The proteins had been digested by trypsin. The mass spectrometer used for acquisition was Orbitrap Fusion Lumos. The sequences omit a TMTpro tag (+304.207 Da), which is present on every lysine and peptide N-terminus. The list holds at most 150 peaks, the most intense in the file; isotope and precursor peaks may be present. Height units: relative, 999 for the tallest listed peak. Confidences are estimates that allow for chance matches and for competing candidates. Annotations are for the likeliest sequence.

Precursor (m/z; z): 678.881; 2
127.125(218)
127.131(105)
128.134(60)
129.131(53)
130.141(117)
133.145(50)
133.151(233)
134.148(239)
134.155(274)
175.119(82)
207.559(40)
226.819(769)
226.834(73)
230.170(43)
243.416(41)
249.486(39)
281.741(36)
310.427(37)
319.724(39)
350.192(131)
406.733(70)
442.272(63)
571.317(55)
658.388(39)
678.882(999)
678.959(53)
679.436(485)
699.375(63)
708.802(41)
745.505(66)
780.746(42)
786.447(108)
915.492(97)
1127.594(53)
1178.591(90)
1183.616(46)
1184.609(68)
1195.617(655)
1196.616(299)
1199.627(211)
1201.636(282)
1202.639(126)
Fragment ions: 678.882 precursor^2+, 134.155 reporter, 134.148 reporter, 133.151 reporter, 127.125 reporter, 130.141 reporter, 786.447 y6, 127.131 reporter, 915.492 y7, 175.119 y1, 406.733 b4^2+, 699.375 b3, 442.272 b1, 128.134 reporter, 571.317 b2, 129.131 reporter, 133.145 reporter, 658.388 y5
Rank 1: HEQLLQER [98%]
Monoisotopic mass: 1355.7482 Da; Matched intensity: 44%; Cleavages seen: 5 of 7; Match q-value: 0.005; Residues whose order the peaks leave open: L5-E7